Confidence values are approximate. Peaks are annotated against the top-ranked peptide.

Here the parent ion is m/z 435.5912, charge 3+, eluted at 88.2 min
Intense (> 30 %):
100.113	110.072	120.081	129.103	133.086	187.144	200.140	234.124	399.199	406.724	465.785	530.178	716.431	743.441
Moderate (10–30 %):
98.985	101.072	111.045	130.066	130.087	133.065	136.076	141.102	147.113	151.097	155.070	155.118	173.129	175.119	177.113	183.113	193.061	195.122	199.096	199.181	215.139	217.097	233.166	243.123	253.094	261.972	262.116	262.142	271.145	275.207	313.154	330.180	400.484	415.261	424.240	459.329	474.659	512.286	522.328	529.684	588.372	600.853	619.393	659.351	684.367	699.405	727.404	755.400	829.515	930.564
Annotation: 147.113 y1; 275.207 y2; 459.329 y4; 588.372 y5; 716.431 y6; 829.515 y7; 415.261 y7²⁺; 930.564 y8; 465.785 y8²⁺; 522.328 y9²⁺; 262.116 b2; 129.103 y1-H2O; 130.087 y1-NH3; 699.405 y6-NH3; 234.124 a2; 101.072 Imm-Q; 120.081 Imm-F
Assignment: NFITIQEALKK [99%]
Chemical formula: C60H101N15O17; Monoisotopic mass: 1303.7500 Da; Cleavages seen: 8 of 10; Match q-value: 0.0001; Precursor neutral mass: 1303.752 Da; Residues the ladder does not order: N1-F2, A8-L9

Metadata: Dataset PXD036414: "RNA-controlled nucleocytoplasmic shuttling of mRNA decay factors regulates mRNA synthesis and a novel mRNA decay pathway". Derived from Saccharomyces cerevisiae. Experimental condition: treatment: anti-FLAG pull-down (bait Xrn1-FLAG); extract: SDS-PAGE in-gel tryptic digest. The protease used was trypsin. For these measurements the instrument was Q Exactive and fragmentation was done by HCD.